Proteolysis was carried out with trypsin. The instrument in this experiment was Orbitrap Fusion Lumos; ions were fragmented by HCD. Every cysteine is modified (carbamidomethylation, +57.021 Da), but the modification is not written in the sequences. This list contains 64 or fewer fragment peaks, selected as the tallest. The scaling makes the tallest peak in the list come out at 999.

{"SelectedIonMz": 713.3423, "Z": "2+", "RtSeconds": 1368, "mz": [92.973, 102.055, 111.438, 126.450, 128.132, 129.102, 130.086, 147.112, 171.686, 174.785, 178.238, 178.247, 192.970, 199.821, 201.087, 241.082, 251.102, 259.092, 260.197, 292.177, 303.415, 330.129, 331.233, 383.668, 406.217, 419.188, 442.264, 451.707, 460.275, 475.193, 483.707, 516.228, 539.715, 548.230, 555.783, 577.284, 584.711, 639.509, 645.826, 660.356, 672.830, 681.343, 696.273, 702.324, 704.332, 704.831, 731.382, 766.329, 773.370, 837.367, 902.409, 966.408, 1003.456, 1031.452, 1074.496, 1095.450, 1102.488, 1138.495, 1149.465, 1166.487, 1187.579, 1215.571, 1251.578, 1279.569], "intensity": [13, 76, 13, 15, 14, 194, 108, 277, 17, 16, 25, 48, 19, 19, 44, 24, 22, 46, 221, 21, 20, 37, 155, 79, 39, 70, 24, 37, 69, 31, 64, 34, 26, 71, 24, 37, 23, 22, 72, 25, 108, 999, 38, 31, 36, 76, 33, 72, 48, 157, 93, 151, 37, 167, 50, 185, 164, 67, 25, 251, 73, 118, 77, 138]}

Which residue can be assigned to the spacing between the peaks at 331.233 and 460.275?
Gap: 129.042 | Match: glutamate (E) | Residue mass: 129.043

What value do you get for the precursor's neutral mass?
1424.670 Da, the result of (m/z minus 1.00728) times 2.

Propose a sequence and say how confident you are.
* RYNM[Oxidation]NAAEEALK: 99%

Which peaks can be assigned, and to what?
[(102.055, "immonium E"), (129.102, "y1-H2O"), (130.086, "y1-NH3"), (147.112, "y1"), (201.087, "internal-AE"), (241.082, "internal-EE-H2O"), (259.092, "internal-EE"), (260.197, "y2"), (292.177, "a2"), (330.129, "internal-AEE"), (331.233, "y3"), (383.668, "b6^2"), (406.217, "a3"), (419.188, "b7^2"), (442.264, "y4-H2O"), (460.275, "y4"), (475.193, "b8-NH3^2"), (483.707, "b8^2"), (539.715, "b9-NH3^2"), (548.230, "b9^2"), (660.356, "y6"), (681.343, "prec-CH4SO^2"), (704.332, "prec-H2O^2"), (704.831, "prec-NH3^2"), (766.329, "b6"), (773.370, "b7-CH4SO"), (837.367, "b7"), (902.409, "b8-CH4SO"), (966.408, "b8"), (1031.452, "b9-CH4SO"), (1095.450, "b9"), (1102.488, "b10-CH4SO"), (1138.495, "a10"), (1149.465, "b10-NH3"), (1166.487, "b10"), (1215.571, "b11-CH4SO"), (1251.578, "a11"), (1279.569, "b11")]

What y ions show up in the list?
y1, y2, y3, y4 and y6.